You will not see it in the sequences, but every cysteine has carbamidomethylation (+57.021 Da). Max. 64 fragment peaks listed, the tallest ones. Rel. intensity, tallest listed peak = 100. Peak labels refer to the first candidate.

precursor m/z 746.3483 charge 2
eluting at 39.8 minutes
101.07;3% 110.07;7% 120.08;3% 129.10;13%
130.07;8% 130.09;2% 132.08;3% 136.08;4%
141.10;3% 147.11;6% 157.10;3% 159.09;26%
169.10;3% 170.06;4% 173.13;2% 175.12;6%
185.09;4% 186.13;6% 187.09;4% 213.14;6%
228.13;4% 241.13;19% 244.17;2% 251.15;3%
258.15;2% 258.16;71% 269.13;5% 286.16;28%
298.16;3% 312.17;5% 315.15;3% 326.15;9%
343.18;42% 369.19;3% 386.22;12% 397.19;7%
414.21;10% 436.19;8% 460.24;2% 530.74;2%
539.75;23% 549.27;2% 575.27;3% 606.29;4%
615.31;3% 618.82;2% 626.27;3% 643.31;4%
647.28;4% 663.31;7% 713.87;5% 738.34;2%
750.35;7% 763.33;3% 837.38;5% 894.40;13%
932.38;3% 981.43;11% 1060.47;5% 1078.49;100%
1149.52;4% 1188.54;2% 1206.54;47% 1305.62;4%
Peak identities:
147.11 → y1
436.19 → y3
549.27 → y4
606.29 → y5
663.31 → y6
750.35 → y7
837.38 → y8
894.40 → y9
981.43 → y10
1078.49 → y11
539.75 → y11++
1149.52 → y12
575.27 → y12++
1206.54 → y13
1305.62 → y14
286.16 → b2
343.18 → b3
414.21 → b4
129.10 → y1-H2O
130.09 → y1-NH3
258.15 → y2-H2O
1060.47 → y11-H2O
530.74 → y11-H2O++
1188.54 → y13-H2O
258.16 → a2
386.22 → a4
141.10 → internal-AP-CO
157.10 → internal-VG
169.10 → internal-AP
185.09 → internal-PS
228.13 → internal-VGA
159.09 → immonium W
Leading candidate: WVGAPSGSSGGICEK (confident, 99%)
Modifications: only the fixed ones
Molecular formula: C63H98N18O22S
Monoisotopic mass: 1490.6824 Da
Mass error: -0.2 ppm
Explained intensity: 76%

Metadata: The sample was taken from Homo sapiens. Experimental condition: material: bladder tissue; method: LC-MS/MS, Q Exactive HF. Peptides were fragmented with HCD.